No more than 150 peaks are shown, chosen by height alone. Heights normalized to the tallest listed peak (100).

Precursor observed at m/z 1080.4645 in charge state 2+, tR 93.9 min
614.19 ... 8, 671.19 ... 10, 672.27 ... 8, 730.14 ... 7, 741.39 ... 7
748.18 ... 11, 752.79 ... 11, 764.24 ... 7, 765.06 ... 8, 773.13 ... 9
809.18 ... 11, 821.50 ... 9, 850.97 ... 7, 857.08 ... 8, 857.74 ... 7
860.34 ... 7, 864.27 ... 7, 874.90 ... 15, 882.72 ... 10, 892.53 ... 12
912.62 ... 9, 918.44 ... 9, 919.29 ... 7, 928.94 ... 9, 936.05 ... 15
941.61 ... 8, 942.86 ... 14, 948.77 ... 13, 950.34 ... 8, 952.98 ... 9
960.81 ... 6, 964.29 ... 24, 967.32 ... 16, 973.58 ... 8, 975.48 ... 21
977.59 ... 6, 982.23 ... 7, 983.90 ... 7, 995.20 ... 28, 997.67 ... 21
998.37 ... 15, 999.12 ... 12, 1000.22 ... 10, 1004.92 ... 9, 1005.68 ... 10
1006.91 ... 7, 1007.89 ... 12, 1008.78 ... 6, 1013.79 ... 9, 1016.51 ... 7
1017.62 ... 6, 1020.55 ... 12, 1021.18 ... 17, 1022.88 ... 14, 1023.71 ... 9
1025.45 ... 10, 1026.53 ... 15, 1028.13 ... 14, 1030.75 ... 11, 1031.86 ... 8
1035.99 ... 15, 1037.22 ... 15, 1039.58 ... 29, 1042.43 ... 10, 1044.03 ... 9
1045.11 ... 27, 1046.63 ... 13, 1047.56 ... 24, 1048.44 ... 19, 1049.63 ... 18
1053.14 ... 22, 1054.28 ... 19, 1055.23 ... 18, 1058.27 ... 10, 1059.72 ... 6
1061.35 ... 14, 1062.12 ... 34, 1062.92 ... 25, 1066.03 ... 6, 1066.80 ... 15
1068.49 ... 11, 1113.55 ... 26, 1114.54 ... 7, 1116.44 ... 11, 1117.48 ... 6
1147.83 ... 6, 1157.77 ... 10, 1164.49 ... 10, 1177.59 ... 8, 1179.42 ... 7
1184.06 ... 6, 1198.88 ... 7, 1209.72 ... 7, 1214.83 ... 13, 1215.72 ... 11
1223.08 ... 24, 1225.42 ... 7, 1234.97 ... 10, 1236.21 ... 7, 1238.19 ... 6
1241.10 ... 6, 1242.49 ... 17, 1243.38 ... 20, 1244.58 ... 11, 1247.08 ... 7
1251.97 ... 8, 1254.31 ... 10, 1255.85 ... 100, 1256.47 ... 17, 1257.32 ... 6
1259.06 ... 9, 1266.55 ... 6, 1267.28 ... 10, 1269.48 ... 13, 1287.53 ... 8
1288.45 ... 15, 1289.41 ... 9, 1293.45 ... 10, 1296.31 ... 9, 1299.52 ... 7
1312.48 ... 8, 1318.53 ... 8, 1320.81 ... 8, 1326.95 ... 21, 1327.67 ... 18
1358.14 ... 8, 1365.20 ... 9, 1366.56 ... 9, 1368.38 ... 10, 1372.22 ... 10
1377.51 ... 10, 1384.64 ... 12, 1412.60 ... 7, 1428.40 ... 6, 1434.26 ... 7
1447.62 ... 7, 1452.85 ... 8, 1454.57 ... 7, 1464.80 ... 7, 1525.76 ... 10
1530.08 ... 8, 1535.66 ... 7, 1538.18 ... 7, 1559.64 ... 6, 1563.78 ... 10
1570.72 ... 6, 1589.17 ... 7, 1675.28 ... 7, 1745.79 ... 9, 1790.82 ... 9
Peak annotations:
998.37 → y(8)
1113.55 → y(9) +D
1242.49 → y(10) +E
1412.60 → y(12) +GI
1559.64 → y(13) +M[+15.9949]
918.44 → b(9)
1047.56 → b(10) +E
1048.44 → b(10) 13C
1114.54 → y(9) 13C
Candidates:
  SGLIDDM[+15.9949]GIEDMMM[+15.9949]EALEK	40%
  SGLIDDM[+15.9949]GIEDMM[+15.9949]MEALEK	40%
  SGLIDDM[+15.9949]GIEDM[+15.9949]MMEALEK	10%
Neutral mass: 2158.914 Da

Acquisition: Proteins were cut into peptides with trypsin. The fragments were produced by CID. Expect fragment mass errors of up to 0.5 m/z.